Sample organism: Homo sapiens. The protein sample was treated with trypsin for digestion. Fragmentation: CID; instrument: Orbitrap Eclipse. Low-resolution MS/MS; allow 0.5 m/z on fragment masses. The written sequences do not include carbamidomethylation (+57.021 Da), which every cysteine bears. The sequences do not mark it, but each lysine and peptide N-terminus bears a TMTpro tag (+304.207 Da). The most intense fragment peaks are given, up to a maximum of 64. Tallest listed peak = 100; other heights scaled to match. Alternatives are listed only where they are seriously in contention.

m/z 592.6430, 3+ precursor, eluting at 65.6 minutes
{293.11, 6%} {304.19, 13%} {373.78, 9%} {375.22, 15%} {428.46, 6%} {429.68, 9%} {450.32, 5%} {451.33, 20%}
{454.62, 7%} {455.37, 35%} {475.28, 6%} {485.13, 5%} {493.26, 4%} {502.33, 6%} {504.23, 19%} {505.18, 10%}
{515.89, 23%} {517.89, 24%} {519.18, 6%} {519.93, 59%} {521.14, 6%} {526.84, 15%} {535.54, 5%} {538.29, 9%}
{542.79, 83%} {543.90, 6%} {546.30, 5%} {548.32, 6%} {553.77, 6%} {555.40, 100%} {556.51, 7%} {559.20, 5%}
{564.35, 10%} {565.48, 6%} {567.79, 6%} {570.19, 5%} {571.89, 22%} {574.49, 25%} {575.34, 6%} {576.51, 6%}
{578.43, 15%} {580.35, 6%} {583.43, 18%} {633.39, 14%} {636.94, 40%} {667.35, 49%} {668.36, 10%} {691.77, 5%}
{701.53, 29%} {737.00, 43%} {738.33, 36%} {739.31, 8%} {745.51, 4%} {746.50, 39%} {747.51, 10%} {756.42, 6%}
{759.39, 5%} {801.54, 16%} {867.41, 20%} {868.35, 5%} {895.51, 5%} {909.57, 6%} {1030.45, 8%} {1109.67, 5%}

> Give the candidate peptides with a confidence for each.
1. VATGLYEAYEAER, high

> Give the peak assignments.
y2 at 304.19; y3 at 375.22; y4 at 504.23; y5 at 667.35; y6 at 738.33; y7 at 867.41; y8 at 1030.45; y8^2+ at 515.89; b2 at 475.28; b4 at 633.39; b5 at 746.50; b5^2+ at 373.78; b6 at 909.57; b6^2+ at 455.37; b7^2+ at 519.93; b8 at 1109.67; b8^2+ at 555.40; b9^2+ at 636.94; b10^2+ at 701.53; b11^2+ at 737.00; b12^2+ at 801.54; b8-H2O^2+ at 546.30; a3 at 548.32; y5 isotope at 668.36; y6 isotope at 739.31; b5 isotope at 747.51; y7 isotope at 868.35

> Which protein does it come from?
Coiled-coil domain-containing protein 177 (CCDC177, Q9NQR7), residues 129 to 141.

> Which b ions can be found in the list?
b2, b4, b5, b6, b7, b8, b9, b10, b11 and b12.

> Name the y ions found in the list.
y2, y3, y4, y5, y6, y7 and y8.